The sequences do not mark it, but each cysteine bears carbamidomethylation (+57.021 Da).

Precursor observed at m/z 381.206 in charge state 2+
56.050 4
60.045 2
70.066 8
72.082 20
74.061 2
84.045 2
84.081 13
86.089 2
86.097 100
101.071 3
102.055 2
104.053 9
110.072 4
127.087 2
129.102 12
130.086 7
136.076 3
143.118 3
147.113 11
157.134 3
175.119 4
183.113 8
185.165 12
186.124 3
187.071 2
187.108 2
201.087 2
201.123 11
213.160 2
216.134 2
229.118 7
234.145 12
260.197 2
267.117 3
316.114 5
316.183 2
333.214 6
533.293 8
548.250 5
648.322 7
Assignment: LDAEVSK (firm)
Modified residues: none | Chemical formula: C32H56N8O13 | Theoretical neutral mass: 760.3967 Da | Bond coverage: 5 of 6 | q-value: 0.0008
Assigned peaks: y1 (147.113); y2 (234.145); y3 (333.214); y5 (533.293); y6 (648.322); b2 (229.118); y1-18 (129.102); y1-17 (130.086); y2-18 (216.134); y3-17 (316.183); a2 (201.123); int. DA (187.071); int. VS (187.108); int. AE (201.087); int. DAE (316.114); immonium S (60.045); immonium V (72.082); immonium E-18 (84.045); immonium K-17 (84.081); immonium L/I (86.097); immonium E (102.055)

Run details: This sample is of Mus musculus origin. Sample conditions: material: retina; genotype: Pde6b rd10 homozygous; health: retinitis pigmentosa model; time: postnatal day 38; setting: dark rearing to postnatal day 28, then cyclic light rearing for 9 days; sex: female. The protein sample was treated with trypsin for digestion. Mass spectrometer: Q Exactive. Fragmentation method: HCD.